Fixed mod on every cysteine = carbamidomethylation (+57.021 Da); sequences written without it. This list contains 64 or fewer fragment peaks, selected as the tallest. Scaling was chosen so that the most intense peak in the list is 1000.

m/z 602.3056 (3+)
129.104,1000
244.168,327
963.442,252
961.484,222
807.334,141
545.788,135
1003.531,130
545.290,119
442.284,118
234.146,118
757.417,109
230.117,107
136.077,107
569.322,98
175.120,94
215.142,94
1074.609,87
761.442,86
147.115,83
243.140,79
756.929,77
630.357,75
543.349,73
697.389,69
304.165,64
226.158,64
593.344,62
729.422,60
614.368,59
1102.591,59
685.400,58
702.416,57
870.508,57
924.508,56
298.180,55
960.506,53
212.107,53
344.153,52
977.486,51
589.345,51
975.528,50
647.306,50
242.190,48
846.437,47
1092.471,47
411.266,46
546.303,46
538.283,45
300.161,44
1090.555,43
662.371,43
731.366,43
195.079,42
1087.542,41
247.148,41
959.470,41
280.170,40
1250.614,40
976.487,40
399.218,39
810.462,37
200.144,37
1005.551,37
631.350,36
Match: TQNPNYYNLQGISHR (high, 85%)
Modified residues: none | Calculated mass: 1803.8652 Da | Precursor error: +16.5 ppm | Matched intensity: 14% | Bonds covered: 9 of 14 | Protein match: U5 small nuclear ribonucleoprotein 200 kDa helicase (SNRNP200, O75643) | Position in protein: 1765-1779 | Neutral mass: 1803.895 Da | Stretches of unproven order: T1-Q2, P4-N5, G11-I12, S13-H14
Identified fragments: [(136.077, "immonium Y"), (175.120, "y1"), (212.107, "b2-18"), (230.117, "b2"), (344.153, "b3"), (399.218, "y3"), (569.322, "y5"), (697.389, "y6"), (731.366, "y12^2+"), (810.462, "y7"), (924.508, "y8"), (1250.614, "y10")]

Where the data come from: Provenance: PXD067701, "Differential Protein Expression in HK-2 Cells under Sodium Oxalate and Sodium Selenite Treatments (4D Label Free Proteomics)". The material is from Homo sapiens. Sample conditions: strain: HK-2; material: cells. Digestion enzyme: trypsin. Acquired on Q Exactive with HCD.